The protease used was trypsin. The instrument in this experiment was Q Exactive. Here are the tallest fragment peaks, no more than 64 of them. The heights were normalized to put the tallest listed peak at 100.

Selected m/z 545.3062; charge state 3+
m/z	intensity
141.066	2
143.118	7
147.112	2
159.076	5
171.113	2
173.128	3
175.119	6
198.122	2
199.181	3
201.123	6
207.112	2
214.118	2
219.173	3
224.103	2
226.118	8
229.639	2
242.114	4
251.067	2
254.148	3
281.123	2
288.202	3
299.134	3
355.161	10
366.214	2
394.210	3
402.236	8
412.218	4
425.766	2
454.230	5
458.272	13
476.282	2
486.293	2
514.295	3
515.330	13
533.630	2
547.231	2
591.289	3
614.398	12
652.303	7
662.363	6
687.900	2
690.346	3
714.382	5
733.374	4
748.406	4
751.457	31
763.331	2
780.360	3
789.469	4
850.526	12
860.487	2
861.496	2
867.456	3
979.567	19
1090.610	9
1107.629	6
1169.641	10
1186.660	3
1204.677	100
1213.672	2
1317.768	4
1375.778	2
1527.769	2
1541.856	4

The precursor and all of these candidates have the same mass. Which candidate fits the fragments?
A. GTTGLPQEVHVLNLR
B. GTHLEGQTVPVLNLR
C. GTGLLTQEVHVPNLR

Answer: A
Tally of matched b and y ions: 13 for A, 5 for B and 3 for C.

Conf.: 99%
Assignments: 1204.677 [y10]; 751.457 [y6]; 979.567 [y8]; 515.330 [y4]; 614.398 [y5]; 850.526 [y7]; 355.161 [PQE internal]; 1090.610 [y9-NH3]; 226.118 [PQ internal]; 143.118 [GL-CO internal]; 1107.629 [y9]; 175.119 [y1]; 454.230 [PQEV internal]; 159.076 [b2]; 412.218 [b5-H2O]; 1317.768 [y11]; 242.114 [b3-H2O]; 1186.660 [y10-H2O]; 288.202 [y2]; 591.289 [PQEVH internal]; 299.134 [b4-H2O]; 171.113 [GL internal]; 687.900 [y12++]; 141.066 [b2-H2O]; 198.122 [PQ-CO internal]; 425.766 [y7++]